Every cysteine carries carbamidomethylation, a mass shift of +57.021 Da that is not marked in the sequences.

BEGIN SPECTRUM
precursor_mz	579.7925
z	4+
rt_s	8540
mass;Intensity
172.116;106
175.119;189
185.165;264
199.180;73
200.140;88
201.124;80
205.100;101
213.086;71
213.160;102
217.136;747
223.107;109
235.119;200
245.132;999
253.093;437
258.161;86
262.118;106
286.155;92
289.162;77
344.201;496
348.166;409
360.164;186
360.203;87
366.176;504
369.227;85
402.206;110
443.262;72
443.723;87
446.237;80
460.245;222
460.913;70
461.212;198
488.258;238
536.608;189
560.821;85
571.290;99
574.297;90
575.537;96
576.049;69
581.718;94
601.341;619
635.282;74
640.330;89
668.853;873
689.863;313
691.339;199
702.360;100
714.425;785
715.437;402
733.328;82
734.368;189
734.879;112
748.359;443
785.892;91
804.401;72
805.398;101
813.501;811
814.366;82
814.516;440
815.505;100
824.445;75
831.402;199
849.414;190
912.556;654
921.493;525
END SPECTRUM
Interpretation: HDIPDLGTMSEAKPHLITHGF [0.99]
Chemical formula: C103H158N28O31S
Monoisotopic mass: 2315.1369 Da
Precursor error: +1.7 ppm
Taxon: Homo sapiens
Interpreted peaks: y2 = 223.107, b2 = 253.093, b3-H2O = 348.166, y3 = 360.164, b3 = 366.176, y12³⁺ = 446.237, y4 = 461.212, y10²⁺ = 560.821, y5 = 574.297, precursor-NH3⁴⁺ = 575.537, y12²⁺ = 668.853, b6 = 691.339, y13²⁺ = 734.368, b7 = 748.359, y15-H2O²⁺ = 804.401, y7 = 824.445, b8-H2O = 831.402, b8 = 849.414, y8 = 921.493

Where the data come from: Sampled organism(s): Homo sapiens. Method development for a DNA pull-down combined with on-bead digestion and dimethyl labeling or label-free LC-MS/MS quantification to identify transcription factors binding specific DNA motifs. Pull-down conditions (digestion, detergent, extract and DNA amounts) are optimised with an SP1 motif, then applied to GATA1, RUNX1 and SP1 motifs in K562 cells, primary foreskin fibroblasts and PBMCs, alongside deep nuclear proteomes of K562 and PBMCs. Sample details: material: peripheral blood mononuclear cell nuclear extract; treatment: none (nuclear proteome); extract: nuclear extract, FASP digest; method: label-free, SAX fractionation; fraction: SAX pH 5. Fragmentation mode: HCD.